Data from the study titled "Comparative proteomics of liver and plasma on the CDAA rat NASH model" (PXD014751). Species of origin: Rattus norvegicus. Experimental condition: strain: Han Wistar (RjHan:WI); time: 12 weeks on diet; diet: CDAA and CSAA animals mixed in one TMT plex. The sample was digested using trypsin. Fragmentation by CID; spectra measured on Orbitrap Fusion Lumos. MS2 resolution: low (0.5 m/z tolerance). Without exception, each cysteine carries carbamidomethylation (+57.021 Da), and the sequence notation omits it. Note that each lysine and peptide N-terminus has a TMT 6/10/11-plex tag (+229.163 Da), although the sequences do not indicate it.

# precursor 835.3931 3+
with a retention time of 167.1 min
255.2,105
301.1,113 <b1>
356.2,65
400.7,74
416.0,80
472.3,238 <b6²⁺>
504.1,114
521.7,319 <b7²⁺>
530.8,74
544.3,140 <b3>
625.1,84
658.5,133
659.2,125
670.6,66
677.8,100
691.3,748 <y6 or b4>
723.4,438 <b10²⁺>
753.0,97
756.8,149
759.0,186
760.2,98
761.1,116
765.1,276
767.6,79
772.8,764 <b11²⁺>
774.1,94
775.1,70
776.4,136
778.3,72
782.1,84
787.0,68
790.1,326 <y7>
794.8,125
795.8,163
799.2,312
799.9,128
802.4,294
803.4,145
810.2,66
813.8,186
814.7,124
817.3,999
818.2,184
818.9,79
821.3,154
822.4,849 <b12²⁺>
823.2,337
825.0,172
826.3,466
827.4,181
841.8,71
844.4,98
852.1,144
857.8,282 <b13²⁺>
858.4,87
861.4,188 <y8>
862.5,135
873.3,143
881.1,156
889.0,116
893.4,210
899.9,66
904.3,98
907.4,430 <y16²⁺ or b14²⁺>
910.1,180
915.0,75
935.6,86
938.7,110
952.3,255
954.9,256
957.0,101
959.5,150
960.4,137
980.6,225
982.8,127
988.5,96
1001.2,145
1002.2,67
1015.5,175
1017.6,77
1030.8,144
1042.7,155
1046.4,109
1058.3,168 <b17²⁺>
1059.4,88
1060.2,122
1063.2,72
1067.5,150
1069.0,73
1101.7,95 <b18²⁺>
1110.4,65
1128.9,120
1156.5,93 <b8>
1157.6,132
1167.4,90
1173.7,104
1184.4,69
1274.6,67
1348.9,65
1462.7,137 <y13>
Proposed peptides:
- ANEFHDVNCEVVAVSVDSHF (prob. 99%)
PTMs: only the fixed ones | Precursor mass error: -2.6 ppm | Intensity explained: 31% | Protein match: Thioredoxin-dependent peroxide reductase, mitochondrial (Prdx3, Q9Z0V6) | Residues: 120-139 | Taxon: Rattus norvegicus | Precursor neutral mass: 2503.157 Da | Peptide ends: one end was not made by the enzyme | Order taken from the database: N2-E3, F4-D6, C9-E10, V14-D17, H19-F20